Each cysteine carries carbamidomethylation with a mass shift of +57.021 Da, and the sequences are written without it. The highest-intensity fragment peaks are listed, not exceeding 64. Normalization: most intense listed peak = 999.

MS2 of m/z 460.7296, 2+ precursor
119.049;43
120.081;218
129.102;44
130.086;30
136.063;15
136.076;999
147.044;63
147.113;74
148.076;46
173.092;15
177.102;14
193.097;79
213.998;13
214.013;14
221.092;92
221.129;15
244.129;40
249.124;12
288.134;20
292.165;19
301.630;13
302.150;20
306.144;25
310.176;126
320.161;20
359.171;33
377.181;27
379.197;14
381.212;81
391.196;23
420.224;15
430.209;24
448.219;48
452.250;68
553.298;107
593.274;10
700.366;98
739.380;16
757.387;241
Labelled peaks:
  147.113 y1+ +K
  310.176 y2+ +Y
  381.212 y3+ +A
  452.250 y4+ +A
  553.298 y5+ +T
  700.366 y6+ +F
  757.387 y7+ +G
  379.197 y7++
  221.092 b2+ +YG
  129.102 y1-H2O+
  130.086 y1-NH3+
  292.165 y2-H2O+
  739.380 y7-H2O+
  593.274 b6-H2O+
  193.097 a2+
  173.092 internal TA
  221.129 internal FT-CO
  244.129 internal TAA
  249.124 internal FT
  288.134 internal GFT-H2O
  302.150 internal FTA-H2O
  306.144 internal GFT
  320.161 internal FTA
  377.181 internal GFTA
  391.196 internal FTAA
  120.081 imm. F
  136.076 imm. Y
Suggested sequence: YGFTAAYK - 99%
PTMs: none | Elemental formula: C45H61N9O12 | Theoretical neutral mass: 919.4440 Da | Error: +0.7 ppm | Cleavages seen: 7 of 7

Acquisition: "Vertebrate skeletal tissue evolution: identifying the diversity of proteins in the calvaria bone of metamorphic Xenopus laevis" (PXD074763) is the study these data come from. Sample from Xenopus laevis. Recorded for this sample: material: calvaria bone (frontoparietal); time: stage NF60 (metamorphic tadpole). The digesting enzyme was trypsin. MS instrument: Q Exactive HF-X | fragmentation: HCD.